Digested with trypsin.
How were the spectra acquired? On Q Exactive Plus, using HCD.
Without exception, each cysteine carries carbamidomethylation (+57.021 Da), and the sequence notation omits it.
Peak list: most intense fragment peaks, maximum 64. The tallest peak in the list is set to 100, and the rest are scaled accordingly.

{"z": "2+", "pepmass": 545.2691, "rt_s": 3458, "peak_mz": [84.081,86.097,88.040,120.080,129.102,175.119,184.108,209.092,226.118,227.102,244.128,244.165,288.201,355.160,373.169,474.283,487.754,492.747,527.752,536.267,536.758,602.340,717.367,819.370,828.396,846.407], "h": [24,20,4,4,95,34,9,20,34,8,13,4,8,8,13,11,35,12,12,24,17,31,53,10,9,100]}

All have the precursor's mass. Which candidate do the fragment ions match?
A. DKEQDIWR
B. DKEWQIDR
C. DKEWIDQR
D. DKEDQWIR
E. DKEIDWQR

Candidate D: DKEDQWIR.

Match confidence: very strong, 99%
Peak annotations: {"imm. K-NH3": 84.081, "imm. L/I": 86.097, "a1": 88.040, "y1": 175.119, "b2-H2O": 226.118, "b2-NH3": 227.102, "b2": 244.128, "y2": 288.201, "b3-H2O": 355.160, "b3": 373.169, "y3": 474.283, "y7++": 487.754, "precursor-H2O++": 536.267, "precursor-NH3++": 536.758, "y4": 602.340, "y5": 717.367, "y6-H2O": 828.396, "y6": 846.407}